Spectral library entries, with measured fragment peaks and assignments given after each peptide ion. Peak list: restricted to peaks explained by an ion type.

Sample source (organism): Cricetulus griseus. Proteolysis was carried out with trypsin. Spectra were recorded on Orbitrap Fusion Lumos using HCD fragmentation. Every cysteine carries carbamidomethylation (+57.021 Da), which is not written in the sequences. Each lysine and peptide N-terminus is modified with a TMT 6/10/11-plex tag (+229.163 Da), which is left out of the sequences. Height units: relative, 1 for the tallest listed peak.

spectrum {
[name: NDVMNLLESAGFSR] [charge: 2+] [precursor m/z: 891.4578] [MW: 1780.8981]
120.081 0.15 F immonium
158.092 0.06 y1-NH3
175.119 0.20 y1
230.170 1.00 whole tag
245.125 0.07 y2-NH3
344.214 0.10 b1
459.240 0.59 b2
558.309 0.21 b3
624.310 0.23 y6
689.350 0.14 b4
753.353 0.07 y7
803.392 0.43 b5
866.437 0.10 y8
882.944 0.08 prec-NH3++
888.482 0.07 a6
916.476 0.30 b6
979.521 0.10 y9
1029.560 0.12 b7
1093.563 0.11 y10
1158.603 0.10 b8
1224.604 0.17 y11
1323.672 0.32 y12
1438.699 0.10 y13
}
Confidence: 99%

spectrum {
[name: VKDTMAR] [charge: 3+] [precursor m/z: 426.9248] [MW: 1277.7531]
158.093 0.18 y1-NH3
175.119 0.68 y1
229.130 0.15 y2-NH3
230.170 1.00 whole tag
301.244 0.12 a1
329.239 0.12 b1
343.753 0.08 b2++
401.266 0.99 b3++
451.789 0.45 b4++
475.769 0.10 y6++
478.245 0.69 y4
517.311 0.13 b5++
593.272 0.10 y5
}
Confidence: 99%

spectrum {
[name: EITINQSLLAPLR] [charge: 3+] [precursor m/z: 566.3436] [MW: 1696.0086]
175.119 0.21 y1
183.149 0.08 int PL-CO
211.144 0.08 int PL
230.170 0.12 whole tag
243.109 0.07 int NQ
271.177 0.05 y2-NH3
331.218 0.05 a1
359.214 0.20 b1
368.230 0.29 y3-NH3
385.256 0.26 y3
439.266 0.08 y4-NH3
444.302 0.07 a2
456.293 0.48 y4
472.297 0.35 b2
545.350 0.06 a3
555.335 0.31 b3-H2O
569.377 0.75 y5
573.345 1.00 b3
658.434 0.09 a4
668.419 0.14 b4-H2O
682.461 0.36 y6
686.429 0.46 b4
769.493 0.37 y7
800.472 0.28 b5
880.526 0.06 y8-NH3
897.552 0.09 y8
928.530 0.05 b6
997.552 0.11 b7-H2O
998.542 0.04 b7-NH3
1015.562 0.05 b7
}
Confidence: 99%

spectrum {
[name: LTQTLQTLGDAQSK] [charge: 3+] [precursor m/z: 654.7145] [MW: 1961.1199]
187.144 0.16 int TL-CO
212.103 0.18 int TQ-H2O
215.139 0.09 int TL
230.114 0.08 int TQ
230.170 0.47 whole tag
343.255 0.10 b1
376.276 0.51 y1
444.302 0.13 b2
463.307 1.00 y2
572.361 0.38 b3
574.340 0.16 y3-NH3
591.367 0.34 y3
645.414 0.11 a4
662.404 0.36 y4
673.408 0.94 b4
758.498 0.11 a5
768.482 0.12 b5-H2O
777.430 0.16 y5
786.492 0.67 b5
834.452 0.61 y6
914.551 0.31 b6
947.535 0.10 y7
997.588 0.24 b7-H2O
1015.599 0.17 b7
1048.584 0.08 y8
}
Confidence: 99%

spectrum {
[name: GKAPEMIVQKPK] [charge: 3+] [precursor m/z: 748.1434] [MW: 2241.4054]
230.170 1.00 whole tag
376.277 0.21 y1
471.295 0.29 b5++
473.329 0.82 y2
479.827 0.10 y4++
529.362 0.08 y5++
536.816 0.35 b6++
593.358 0.29 b7++
642.892 0.12 b8++
644.450 0.17 b2
687.493 0.08 a3
715.488 0.17 b3
715.942 0.20 y8++
742.468 0.08 prec-NH3+++
830.587 0.11 y3
885.551 0.27 b10++
941.585 0.10 b5
958.646 0.13 y4
1057.715 0.13 y5
1072.624 0.17 b6
1185.708 0.16 b7
1284.777 0.11 b8
1412.837 0.12 b9
1527.934 0.10 y9
}
Confidence: 99%